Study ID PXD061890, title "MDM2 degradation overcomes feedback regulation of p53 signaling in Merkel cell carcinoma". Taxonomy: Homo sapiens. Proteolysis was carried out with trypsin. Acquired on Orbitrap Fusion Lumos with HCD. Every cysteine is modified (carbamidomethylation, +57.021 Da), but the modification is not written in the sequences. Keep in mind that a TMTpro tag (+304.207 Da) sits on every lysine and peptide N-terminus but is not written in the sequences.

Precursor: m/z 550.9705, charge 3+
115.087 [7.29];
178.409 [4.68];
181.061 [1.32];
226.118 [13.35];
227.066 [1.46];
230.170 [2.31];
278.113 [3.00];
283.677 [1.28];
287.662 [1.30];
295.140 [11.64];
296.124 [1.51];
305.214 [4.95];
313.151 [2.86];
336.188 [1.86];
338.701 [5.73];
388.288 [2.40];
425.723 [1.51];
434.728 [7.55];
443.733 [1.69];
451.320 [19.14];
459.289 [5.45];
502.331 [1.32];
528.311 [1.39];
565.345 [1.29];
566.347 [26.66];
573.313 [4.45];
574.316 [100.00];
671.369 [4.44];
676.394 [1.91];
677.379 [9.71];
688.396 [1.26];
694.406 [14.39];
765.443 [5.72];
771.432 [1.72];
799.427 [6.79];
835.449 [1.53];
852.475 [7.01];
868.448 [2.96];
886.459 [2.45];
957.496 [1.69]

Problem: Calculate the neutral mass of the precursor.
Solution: (m/z − 1.00728) × 3 = 1649.890 Da.

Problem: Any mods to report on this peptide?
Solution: No, none to report.

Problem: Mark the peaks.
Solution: 451.320 = y1+ +K; 566.347 = y2+ +D; 283.677 = y2++; 694.406 = y3+ +Q; 765.443 = y4+ +A; 852.475 = y5+ +S; 459.289 = b2+ +PG; 574.316 = b3+ +D; 671.369 = b4+ +P; 799.427 = b5+ +Q; 886.459 = b6+ +S; 957.496 = b7+ +A; 676.394 = y3-H2O+; 677.379 = y3-NH3+; 338.701 = y3-H2O++; 835.449 = y5-NH3+; 868.448 = b6-H2O+; 771.432 = a5+; 226.118 = int(PQ); 295.140 = int(PQS-H2O); 313.151 = int(PQS); 305.214 = intact tag

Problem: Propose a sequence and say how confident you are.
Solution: PGDPQSAQDK (firm)

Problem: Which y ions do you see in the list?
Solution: y1, y2, y3, y4 and y5.

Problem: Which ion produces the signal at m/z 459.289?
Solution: m/z 459.289: b2+, the first 2 residues (PG), charge 1+.

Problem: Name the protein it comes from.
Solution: Splicing factor 1 (SF1, Q15637), residues 297 to 306.

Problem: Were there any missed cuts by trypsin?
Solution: Zero.